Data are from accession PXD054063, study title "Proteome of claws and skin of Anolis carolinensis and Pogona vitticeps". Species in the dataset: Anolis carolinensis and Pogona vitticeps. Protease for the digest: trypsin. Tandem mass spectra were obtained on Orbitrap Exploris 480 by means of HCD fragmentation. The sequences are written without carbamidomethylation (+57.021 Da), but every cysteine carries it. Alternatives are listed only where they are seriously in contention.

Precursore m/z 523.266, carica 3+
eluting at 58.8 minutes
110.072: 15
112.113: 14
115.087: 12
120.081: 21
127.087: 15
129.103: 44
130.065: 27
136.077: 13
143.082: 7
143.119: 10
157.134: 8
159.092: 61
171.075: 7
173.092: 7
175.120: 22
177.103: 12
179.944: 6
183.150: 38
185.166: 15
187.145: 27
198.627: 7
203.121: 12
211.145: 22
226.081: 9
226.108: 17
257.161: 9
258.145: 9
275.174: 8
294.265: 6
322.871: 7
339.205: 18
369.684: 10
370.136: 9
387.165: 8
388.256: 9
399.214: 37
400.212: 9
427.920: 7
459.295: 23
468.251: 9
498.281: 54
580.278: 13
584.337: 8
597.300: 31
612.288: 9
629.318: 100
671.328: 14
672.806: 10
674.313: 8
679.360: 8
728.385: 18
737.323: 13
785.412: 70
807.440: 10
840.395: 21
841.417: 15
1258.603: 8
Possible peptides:
#1 [Delta:H(2)C(2)]-LAQSNGWGVMVSHR (90%)
Backbone bonds with an ion: 9 of 13
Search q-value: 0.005
Observed mass: 1566.776 Da
Peak assignments:
110.072: 15 imm H
112.113: 14 a1
115.087: 12 none
120.081: 21 none
127.087: 15 none
129.103: 44 none
130.065: 27 none
136.077: 13 none
143.082: 7 none
143.119: 10 none
157.134: 8 none
159.092: 61 imm W
171.075: 7 none
173.092: 7 none
175.120: 22 y1
177.103: 12 none
179.944: 6 none
183.150: 38 a2
185.166: 15 none
187.145: 27 none
198.627: 7 none
203.121: 12 none
211.145: 22 b2
226.081: 9 none
226.108: 17 none
257.161: 9 none
258.145: 9 none
275.174: 8 none
294.265: 6 none
322.871: 7 none
339.205: 18 b3
369.684: 10 none
370.136: 9 none
387.165: 8 int. QSNG
388.256: 9 none
399.214: 37 y3
400.212: 9 none
427.920: 7 none
459.295: 23 none
468.251: 9 none
498.281: 54 y4
580.278: 13 b6-NH3
584.337: 8 none
597.300: 31 b6
612.288: 9 y5-NH3
629.318: 100 y5
671.328: 14 none
672.806: 10 none
674.313: 8 none
679.360: 8 none
728.385: 18 y6
737.323: 13 none
785.412: 70 y7
807.440: 10 none
840.395: 21 b8
841.417: 15 none
1258.603: 8 none